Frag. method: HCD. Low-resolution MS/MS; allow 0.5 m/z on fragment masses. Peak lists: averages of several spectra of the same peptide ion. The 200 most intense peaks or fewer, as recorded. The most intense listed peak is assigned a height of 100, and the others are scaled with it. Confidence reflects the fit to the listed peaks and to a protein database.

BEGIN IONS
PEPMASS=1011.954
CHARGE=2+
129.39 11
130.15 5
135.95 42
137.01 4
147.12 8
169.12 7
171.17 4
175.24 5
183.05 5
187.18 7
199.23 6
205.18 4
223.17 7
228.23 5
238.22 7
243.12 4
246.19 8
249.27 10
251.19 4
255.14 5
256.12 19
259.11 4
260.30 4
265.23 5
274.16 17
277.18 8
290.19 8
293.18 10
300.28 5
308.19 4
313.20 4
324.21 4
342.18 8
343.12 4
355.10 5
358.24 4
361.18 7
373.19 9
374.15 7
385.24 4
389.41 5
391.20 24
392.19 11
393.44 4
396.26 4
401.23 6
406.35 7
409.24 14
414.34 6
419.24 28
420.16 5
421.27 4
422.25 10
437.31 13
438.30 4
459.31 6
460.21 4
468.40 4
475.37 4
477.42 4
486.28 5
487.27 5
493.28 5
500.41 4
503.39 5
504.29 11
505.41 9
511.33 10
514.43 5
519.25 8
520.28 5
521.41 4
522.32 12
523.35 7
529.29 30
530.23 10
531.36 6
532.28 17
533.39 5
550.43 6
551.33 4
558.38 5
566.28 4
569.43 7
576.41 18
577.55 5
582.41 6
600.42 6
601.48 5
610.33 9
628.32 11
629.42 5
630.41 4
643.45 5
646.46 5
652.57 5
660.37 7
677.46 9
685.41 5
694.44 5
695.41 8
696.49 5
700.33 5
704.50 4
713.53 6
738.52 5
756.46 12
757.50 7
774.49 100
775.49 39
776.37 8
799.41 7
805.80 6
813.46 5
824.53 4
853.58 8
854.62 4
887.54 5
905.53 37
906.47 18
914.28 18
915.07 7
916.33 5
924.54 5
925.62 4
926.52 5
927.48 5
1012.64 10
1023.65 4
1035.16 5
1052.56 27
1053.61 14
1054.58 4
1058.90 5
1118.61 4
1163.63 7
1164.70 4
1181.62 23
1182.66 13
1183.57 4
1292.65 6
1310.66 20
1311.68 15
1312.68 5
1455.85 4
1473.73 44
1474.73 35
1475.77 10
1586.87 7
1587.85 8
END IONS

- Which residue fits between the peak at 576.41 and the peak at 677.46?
  Gap of 101.05 observed, consistent with residue mass 101.05 for threonine (T).

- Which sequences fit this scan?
  * EGSYIYEEFMPTGGTDVK 99%

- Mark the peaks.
  135.95 immonium Y; 147.12 y1; 169.12 b2-H2O; 187.18 b2; 228.23 y2-H2O; 246.19 a3 or y2; 256.12 b3-H2O; 274.16 b3; 409.24 a4; 419.24 b4-H2O; 420.16 b4-H2O iso1; 437.31 b4; 438.30 b4 iso1; 519.25 y5; 522.32 a5; 532.28 b5-H2O; 533.39 b5-H2O iso1; 550.43 b5; 558.38 y6-H2O; 576.41 y6; 577.55 y6 iso1; 660.37 y7-NH3; 677.46 y7; 685.41 a6; 695.41 b6-H2O; 696.49 b6-H2O iso1; 713.53 b6; 756.46 y8-H2O; 774.49 y8; 775.49 y8 iso1; 887.54 y9-H2O; 905.53 y9; 906.47 y9 iso1; 1052.56 y10; 1053.61 y10 iso1; 1118.61 b9; 1163.63 y11-H2O; 1164.70 y11-H2O iso1; 1181.62 y11; 1182.66 y11 iso1; 1292.65 y12-H2O; 1310.66 y12; 1311.68 y12 iso1; 1473.73 y13; 1474.73 y13 iso1; 1586.87 y14; 1587.85 y14 iso1